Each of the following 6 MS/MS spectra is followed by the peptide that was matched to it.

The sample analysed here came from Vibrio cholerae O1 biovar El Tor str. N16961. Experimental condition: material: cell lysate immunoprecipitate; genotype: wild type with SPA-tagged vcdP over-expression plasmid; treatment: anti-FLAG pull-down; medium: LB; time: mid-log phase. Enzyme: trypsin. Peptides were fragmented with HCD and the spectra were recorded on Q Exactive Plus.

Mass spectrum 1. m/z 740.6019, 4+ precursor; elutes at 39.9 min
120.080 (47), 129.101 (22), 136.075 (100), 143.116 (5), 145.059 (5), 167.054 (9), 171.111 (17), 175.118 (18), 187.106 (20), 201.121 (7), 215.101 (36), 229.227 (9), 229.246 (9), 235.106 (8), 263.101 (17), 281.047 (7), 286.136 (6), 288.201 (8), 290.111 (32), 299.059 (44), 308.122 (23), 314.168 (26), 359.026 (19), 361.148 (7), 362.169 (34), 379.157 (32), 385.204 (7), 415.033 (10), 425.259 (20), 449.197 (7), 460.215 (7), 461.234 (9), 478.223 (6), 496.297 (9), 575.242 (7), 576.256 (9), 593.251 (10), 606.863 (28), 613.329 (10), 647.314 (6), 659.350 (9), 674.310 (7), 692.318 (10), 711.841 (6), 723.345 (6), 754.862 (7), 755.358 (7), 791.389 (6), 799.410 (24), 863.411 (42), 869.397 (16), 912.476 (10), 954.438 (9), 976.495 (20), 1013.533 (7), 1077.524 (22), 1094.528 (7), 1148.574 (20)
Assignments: 175.118 -> y1 +R, 288.201 -> y2 +L, 425.259 -> y3 +H, 496.297 -> y4 +A, 659.350 -> y5 +Y, 863.411 -> y7 +GM[+15.9949], 976.495 -> y8 +L, 1148.574 -> y10 +AT, 754.862 -> y14++, 145.059 -> b2 +GS, 308.122 -> b3 +Y, 379.157 -> b4 +A, 478.223 -> b5 +V, 593.251 -> b6 +D, 692.318 -> b7 +V, 791.389 -> b8 +V, 799.410 -> y7-CH4SO, 290.111 -> b3-H2O, 361.148 -> b4-H2O, 460.215 -> b5-H2O, 575.242 -> b6-H2O, 674.310 -> b7-H2O, 143.116 -> int(AV-CO), 171.111 -> int(AV), 187.106 -> int(VD-CO), 215.101 -> int(VD), 235.106 -> int(YA), 263.101 -> int(FD), 286.136 -> int(AVD), 314.168 -> int(VDV), 362.169 -> int(VFD), 385.204 -> int(AVDV), 449.197 -> int(YAVD), 461.234 -> int(DVVF), 120.080 -> imm(F), 136.075 -> imm(Y), 755.358 -> y14++ 13C
Potential peptides:
1. GSYAVDVVFDVANNSGSEATLGM[+15.9949]YAHLR (99%)

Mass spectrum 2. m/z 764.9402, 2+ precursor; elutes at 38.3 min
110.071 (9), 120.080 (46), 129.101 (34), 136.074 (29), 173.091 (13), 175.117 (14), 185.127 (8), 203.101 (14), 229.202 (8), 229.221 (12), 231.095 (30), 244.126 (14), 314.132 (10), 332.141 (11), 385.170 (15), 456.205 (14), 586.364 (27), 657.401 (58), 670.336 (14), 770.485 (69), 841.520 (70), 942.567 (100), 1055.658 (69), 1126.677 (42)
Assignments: 175.117 -> y1 +R, 586.364 -> y5, 657.401 -> y6 +A, 770.485 -> y7 +I, 841.520 -> y8 +A, 942.567 -> y9 +T, 1055.658 -> y10 +L, 1126.677 -> y11 +A, 231.095 -> b2 +TE, 332.141 -> b3 +T, 314.132 -> b3-H2O, 385.170 -> b4-H2O, 456.205 -> b5-H2O, 670.336 -> b7-H2O, 203.101 -> a2, 173.091 -> int(TA), 185.127 -> int(AL), 244.126 -> int(TAA)
Potential peptides:
1. TETAALTAIAALQVR (99%)

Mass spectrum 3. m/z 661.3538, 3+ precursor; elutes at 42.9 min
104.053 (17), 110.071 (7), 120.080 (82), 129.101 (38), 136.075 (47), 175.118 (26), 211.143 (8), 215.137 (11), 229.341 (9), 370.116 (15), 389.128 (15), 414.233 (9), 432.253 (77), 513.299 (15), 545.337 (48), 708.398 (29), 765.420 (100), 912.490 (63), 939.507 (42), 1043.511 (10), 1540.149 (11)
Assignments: 175.118 -> y1 +R, 432.253 -> y4 +GSL, 545.337 -> y5 +I, 708.398 -> y6 +Y, 765.420 -> y7 +G, 912.490 -> y8 +F, 414.233 -> b4, 513.299 -> b5 +V, 939.507 -> b9, 211.143 -> b2-NH3, 104.053 -> imm(M), 120.080 -> imm(F), 136.075 -> imm(Y)
Potential peptides:
1. VKADVPLSEMFGYIGSLR (98%)

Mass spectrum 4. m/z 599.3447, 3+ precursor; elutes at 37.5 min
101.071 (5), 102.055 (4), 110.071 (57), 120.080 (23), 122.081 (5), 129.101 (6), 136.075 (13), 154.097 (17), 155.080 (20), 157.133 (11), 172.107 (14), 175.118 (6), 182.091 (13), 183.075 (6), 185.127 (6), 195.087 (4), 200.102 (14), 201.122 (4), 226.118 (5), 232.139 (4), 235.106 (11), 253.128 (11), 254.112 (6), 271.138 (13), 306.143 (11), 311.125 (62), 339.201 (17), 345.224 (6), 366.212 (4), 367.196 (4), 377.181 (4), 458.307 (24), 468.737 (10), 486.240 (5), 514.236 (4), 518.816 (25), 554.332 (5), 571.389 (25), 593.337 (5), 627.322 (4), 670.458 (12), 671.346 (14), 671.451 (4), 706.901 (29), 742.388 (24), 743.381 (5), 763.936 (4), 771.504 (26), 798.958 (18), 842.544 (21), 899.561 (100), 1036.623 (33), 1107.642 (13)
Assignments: 175.118 -> y1 +R, 232.139 -> y2 +G, 345.224 -> y3 +L, 458.307 -> y4 +L, 571.389 -> y5 +I, 670.458 -> y6 +V, 771.504 -> y7 +T, 842.544 -> y8 +A, 899.561 -> y9 +G, 1036.623 -> y10 +H, 518.816 -> y10++, 1107.642 -> y11 +A, 554.332 -> y11++, 706.901 -> y14++ +SFA, 798.958 -> y16++ +AI, 200.102 -> b2 +QA, 271.138 -> b3 +A, 182.091 -> b2-H2O, 183.075 -> b2-NH3, 253.128 -> b3-H2O, 254.112 -> b3-NH3, 366.212 -> b4-H2O, 367.196 -> b4-NH3, 671.346 -> b7-H2O, 742.388 -> b8-H2O, 468.737 -> b10-H2O++, 101.071 -> a1, 172.107 -> a2, 593.337 -> precursor-H2O+++, 157.133 -> int(AI-CO), 185.127 -> int(AI), 195.087 -> int(HG), 201.122 -> int(IS), 235.106 -> int(SF), 306.143 -> int(SFA), 377.181 -> int(SFAA), 110.071 -> imm(H), 120.080 -> imm(F)
Potential peptides:
1. QAAISFAAHGATVILLGR (99%)

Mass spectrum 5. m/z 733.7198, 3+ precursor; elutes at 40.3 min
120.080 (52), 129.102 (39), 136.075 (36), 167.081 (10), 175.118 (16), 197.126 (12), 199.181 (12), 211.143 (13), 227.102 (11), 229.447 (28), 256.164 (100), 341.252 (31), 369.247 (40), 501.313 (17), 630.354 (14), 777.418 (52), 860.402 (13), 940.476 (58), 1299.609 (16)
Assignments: 175.118 -> y1 +R, 501.313 -> y4 +QVV, 630.354 -> y5 +E, 777.418 -> y6 +F, 940.476 -> y7 +Y, 1299.609 -> y11, 256.164 -> b3 +AAL, 369.247 -> b4 +I, 341.252 -> a4, 120.080 -> imm(F), 136.075 -> imm(Y)
Potential peptides:
1. AALIISPSFGSSQYFEQVVR (90%)

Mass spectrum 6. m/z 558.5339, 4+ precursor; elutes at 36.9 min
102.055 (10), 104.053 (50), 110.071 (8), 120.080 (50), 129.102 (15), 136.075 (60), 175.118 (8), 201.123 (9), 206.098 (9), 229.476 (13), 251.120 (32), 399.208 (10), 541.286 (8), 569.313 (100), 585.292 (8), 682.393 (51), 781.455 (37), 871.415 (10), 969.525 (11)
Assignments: 175.118 -> y1 +R, 399.208 -> y3 +HS, 569.313 -> y5 +GI, 682.393 -> y6 +I, 969.525 -> y9 +GMV, 871.415 -> b8, 251.120 -> a2, 102.055 -> imm(E), 104.053 -> imm(M), 110.071 -> imm(H), 120.080 -> imm(F), 136.075 -> imm(Y)
Potential peptides:
1. MFIGHGVEVYEGMVIGIHSR (90%)